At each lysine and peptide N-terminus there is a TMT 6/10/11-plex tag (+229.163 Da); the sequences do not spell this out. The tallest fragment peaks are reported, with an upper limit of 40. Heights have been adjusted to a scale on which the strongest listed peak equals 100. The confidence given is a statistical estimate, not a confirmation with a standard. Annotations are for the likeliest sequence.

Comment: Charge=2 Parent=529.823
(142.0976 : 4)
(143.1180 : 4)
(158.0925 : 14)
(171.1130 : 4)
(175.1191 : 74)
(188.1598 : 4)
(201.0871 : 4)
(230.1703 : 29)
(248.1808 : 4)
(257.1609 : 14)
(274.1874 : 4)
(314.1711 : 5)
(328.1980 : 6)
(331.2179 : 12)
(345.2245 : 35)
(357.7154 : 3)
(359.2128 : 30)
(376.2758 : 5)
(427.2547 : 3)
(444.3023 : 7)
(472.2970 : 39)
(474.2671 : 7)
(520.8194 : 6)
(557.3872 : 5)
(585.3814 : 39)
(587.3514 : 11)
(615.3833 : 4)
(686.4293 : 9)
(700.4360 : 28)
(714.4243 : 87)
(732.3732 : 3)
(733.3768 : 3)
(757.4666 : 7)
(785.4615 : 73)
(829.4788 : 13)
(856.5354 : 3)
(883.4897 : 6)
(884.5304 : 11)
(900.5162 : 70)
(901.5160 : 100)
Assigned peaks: 175.12 is y(1) +R | 274.19 is y(2) +V | 345.22 is y(3) +A | 474.27 is y(4) +E | 587.35 is y(5) +I | 700.44 is y(6) +L | 359.21 is b(1) +E | 472.30 is b(2) +L | 585.38 is b(3) +I | 714.42 is b(4) +E | 785.46 is b(5) +A | 884.53 is b(6) +V | 158.09 is y(1)-NH3 | 257.16 is y(2)-NH3 | 328.20 is y(3)-NH3 | 331.22 is a(1) | 444.30 is a(2) | 557.39 is a(3) | 686.43 is a(4) | 757.47 is a(5) | 856.54 is a(6) | 520.82 is prec-H2O²⁺ | 143.12 is int AV-CO | 171.11 is int AV | 201.09 is int EA | 314.17 is int IEA | 427.25 is int LIEA | 230.17 is tag ion
Top hit: ELIEAVR
Estimated confidence: almost certain
Bonds covered: 6 of 6 | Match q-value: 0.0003 | Protein match: Activity-regulated cytoskeleton associated protein 1 (Arc1, Q7K1U0) | Position in protein: 14-20 | Taxon: Drosophila melanogaster

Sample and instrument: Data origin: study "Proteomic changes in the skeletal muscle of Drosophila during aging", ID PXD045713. Material from Drosophila melanogaster was analysed. Sample conditions: run type: fraction series; strain: w1118; material: thorax (skeletal muscle), male; mixed conditions: age 1 week and 8 weeks; fraction: 12. Proteolytic enzyme: trypsin. The measurements used Orbitrap Fusion as the mass spectrometer and HCD for fragmentation.